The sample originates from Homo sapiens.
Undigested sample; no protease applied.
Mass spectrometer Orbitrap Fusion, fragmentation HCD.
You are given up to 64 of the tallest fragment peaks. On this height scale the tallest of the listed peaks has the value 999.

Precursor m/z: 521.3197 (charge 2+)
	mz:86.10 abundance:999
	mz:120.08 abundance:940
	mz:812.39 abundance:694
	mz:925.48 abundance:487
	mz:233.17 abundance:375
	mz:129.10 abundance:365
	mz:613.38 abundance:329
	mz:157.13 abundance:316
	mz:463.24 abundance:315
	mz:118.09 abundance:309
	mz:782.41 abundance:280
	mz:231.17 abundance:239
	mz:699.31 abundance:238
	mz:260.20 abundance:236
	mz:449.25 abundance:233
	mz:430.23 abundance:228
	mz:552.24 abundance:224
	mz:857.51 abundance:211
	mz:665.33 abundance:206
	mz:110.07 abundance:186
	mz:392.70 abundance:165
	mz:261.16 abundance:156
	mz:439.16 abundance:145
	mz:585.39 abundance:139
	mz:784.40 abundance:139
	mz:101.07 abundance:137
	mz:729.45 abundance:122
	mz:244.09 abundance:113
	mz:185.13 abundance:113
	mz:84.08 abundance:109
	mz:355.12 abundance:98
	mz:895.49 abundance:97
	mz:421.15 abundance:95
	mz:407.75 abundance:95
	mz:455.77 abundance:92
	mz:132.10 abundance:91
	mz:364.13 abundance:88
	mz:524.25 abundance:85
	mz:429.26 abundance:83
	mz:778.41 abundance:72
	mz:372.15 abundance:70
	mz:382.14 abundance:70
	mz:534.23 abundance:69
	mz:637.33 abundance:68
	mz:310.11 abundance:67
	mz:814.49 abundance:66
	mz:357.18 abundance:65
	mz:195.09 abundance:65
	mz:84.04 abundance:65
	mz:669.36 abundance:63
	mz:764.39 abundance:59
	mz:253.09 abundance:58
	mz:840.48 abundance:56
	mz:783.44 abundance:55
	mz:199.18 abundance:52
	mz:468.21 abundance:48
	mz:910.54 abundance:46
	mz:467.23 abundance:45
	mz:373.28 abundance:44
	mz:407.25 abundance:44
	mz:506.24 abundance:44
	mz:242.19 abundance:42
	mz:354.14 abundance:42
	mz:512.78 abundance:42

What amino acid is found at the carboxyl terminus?
Leucine or isoleucine, written L/I.

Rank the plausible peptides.
ALQDQLLKL - 98%

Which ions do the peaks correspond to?
86.10 [immonium L/I] | 157.13 [a2] | 260.20 [y2] | 857.51 [y7] | 101.07 [immonium Q] | 729.45 [y6] | 185.13 [b2] | 84.08 [immonium K-17] | 455.77 [b8^2+] | 132.10 [y1] | 429.26 [y7^2+] | 372.15 [int(QDQ)] | 357.18 [int(LQD)] | 84.04 [immonium Q-17] | 669.36 [b6] | 840.48 [y7-17] | 910.54 [b8] | 373.28 [y3] | 242.19 [y2-18]
Probably mixed in: FLEDHGLLV [z=2] - 118.09 [y1] | 231.17 [y2] | 261.16 [b2] | 699.31 [b6] | 782.41 [y7] | 812.39 [b7] | 895.49 [y8] | 925.48 [b8]